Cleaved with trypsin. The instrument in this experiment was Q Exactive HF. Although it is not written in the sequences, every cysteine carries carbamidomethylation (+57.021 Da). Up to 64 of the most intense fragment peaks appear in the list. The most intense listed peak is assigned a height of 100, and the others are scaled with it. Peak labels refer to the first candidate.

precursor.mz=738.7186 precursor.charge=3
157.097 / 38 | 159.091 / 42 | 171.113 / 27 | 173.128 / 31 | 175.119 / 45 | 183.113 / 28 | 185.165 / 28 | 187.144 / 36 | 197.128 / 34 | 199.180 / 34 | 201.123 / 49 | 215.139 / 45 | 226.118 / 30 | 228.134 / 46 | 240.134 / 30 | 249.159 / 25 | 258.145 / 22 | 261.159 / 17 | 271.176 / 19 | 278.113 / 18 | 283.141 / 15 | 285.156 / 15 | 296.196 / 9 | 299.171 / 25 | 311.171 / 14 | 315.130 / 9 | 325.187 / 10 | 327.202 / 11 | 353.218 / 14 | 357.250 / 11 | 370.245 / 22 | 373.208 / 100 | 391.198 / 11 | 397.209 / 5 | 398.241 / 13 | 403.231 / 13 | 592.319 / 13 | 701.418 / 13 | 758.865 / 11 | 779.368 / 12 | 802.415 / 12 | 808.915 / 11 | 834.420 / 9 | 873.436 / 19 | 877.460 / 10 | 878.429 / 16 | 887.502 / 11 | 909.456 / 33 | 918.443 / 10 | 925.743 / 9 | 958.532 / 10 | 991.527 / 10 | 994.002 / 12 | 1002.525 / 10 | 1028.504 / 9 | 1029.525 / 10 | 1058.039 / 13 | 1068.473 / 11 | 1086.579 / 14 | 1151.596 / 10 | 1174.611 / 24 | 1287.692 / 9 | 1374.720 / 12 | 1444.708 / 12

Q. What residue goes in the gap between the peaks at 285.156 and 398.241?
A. gap=113.085; residue=leucine or isoleucine (L/I); residue mass=113.084

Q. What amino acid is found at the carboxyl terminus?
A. It is lysine (K).

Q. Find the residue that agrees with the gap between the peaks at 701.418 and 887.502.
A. Spacing 186.084 -> tryptophan (W), residue mass 186.079.

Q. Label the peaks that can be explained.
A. [(157.097, "b2"), (159.091, "imm(W)"), (228.134, "b3"), (258.145, "y2-H2O"), (285.156, "b4"), (299.171, "GAGL internal"), (315.130, "AEN internal"), (370.245, "a5"), (373.208, "y3"), (398.241, "b5"), (701.418, "y6"), (808.915, "y14++"), (873.436, "y15++"), (887.502, "y7"), (958.532, "y8"), (994.002, "y18++"), (1029.525, "y19++"), (1058.039, "y20++"), (1174.611, "y10"), (1287.692, "y11"), (1374.720, "y12")]

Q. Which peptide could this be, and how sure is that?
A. {"VGAGLAENQSLSEAWSKIPEK": "high"}

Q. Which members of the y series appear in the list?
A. y3, y6, y7, y8, y10, y11, y12, y14, y15, y18, y19 and y20.

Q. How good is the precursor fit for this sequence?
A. By calculation the m/z is 738.7182, which means an error of +0.5 ppm.

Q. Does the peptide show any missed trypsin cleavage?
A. 1, located after K17.